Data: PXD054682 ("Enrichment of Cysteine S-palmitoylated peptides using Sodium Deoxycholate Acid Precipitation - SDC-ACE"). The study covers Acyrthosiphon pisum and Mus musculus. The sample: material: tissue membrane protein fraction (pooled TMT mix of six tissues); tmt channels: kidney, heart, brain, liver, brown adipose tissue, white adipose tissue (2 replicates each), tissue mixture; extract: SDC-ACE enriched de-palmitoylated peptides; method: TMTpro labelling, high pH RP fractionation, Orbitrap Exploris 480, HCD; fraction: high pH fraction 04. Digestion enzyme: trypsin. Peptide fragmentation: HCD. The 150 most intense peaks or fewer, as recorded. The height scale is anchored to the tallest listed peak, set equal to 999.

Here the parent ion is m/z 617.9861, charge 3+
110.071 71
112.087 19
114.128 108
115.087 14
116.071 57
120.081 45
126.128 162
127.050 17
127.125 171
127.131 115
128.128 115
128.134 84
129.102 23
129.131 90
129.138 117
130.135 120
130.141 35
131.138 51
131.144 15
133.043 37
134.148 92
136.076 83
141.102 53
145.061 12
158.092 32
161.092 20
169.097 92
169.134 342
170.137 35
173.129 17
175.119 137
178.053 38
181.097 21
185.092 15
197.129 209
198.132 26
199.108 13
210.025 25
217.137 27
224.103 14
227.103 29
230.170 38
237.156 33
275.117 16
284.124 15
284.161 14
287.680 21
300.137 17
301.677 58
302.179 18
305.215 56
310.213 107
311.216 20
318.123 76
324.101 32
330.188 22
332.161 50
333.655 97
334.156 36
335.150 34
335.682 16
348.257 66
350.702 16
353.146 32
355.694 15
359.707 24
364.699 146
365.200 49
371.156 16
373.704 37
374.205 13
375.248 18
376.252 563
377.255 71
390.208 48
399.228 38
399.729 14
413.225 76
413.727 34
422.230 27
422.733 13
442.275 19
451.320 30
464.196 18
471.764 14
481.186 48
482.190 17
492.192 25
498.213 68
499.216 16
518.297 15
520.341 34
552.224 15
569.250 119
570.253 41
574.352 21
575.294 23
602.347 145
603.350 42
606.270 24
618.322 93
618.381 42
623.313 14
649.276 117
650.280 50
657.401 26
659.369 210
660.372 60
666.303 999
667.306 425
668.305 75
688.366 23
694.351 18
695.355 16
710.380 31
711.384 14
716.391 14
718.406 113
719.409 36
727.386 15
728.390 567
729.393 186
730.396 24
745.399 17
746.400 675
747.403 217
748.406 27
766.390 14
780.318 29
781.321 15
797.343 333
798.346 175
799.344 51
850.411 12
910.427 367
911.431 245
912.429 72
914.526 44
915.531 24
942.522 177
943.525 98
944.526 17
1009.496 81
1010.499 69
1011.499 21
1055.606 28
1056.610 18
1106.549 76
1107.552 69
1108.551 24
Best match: (+304.21)-APEGSPVLMPAYC(+57.02)R
P(correct): 99%
Mods: a TMTpro tag on the N-terminus and carbamidomethylation on C13 | Formula: C75[13C]7H131N19[15N]2O23S2 | Cleavages seen: 12 of 13 | Protein match: Oxaloacetate tautomerase FAHD1, mitochondrial (Fahd1, Q8R0F8) | Organism: Mus musculus | Measured neutral mass: 1850.936 Da | Order taken from the database: P2-E3
Peak labels:
175.119 y1
335.150 y2
498.213 y3
569.250 y4
666.303 y5
333.655 y5 2+
797.343 y6
910.427 y7
1009.496 y8
1106.549 y9
376.252 b1
602.347 b3
659.369 b4
746.400 b5
942.522 b7
1055.606 b8
158.092 y1-NH3
318.123 y2-NH3
481.186 y3-NH3
552.224 y4-NH3
649.276 y5-NH3
780.318 y6-NH3
728.390 b5-H2O
348.257 a1
574.352 a3
718.406 a5
914.526 a7
127.050 internal GS-H2O
141.102 internal PA-CO
145.061 internal GS
169.097 internal PA
169.134 internal PV-CO
185.092 internal SP
197.129 internal PV
199.108 internal PE-CO
227.103 internal PE
284.124 internal PEG
284.161 internal SPV
300.137 internal MPA
310.213 internal PVL
324.101 internal YC(+57.02)
332.161 internal PAY
371.156 internal PEGS
413.225 internal LMPA
492.192 internal PAYC(+57.02)
112.087 imm R-NH3
133.043 imm C(cam)
136.076 imm Y
305.215 intact tag
126.128 tag reporter
127.125 tag reporter
127.131 tag reporter
128.128 tag reporter
128.134 tag reporter
129.131 tag reporter
129.138 tag reporter
130.135 tag reporter
130.141 tag reporter
131.138 tag reporter
131.144 tag reporter
134.148 tag reporter
170.137 internal PV-CO 13C
198.132 internal PV 13C
311.216 internal PVL 13C
334.156 y5 2+ 13C
377.255 b1 13C
482.190 y3-NH3 13C
499.216 y3 13C
570.253 y4 13C
603.350 b3 13C
650.280 y5-NH3 13C
660.372 b4 13C
667.306 y5 13C
668.305 y5 13C2
719.409 a5 13C
729.393 b5-H2O 13C
730.396 b5-H2O 13C2
747.403 b5 13C
748.406 b5 13C2
781.321 y6-NH3 13C
798.346 y6 13C
799.344 y6 13C2
911.431 y7 13C
912.429 y7 13C2
915.531 a7 13C
943.525 b7 13C
944.526 b7 13C2
1010.499 y8 13C
1011.499 y8 13C2
1056.610 b8 13C
1107.552 y9 13C
1108.551 y9 13C2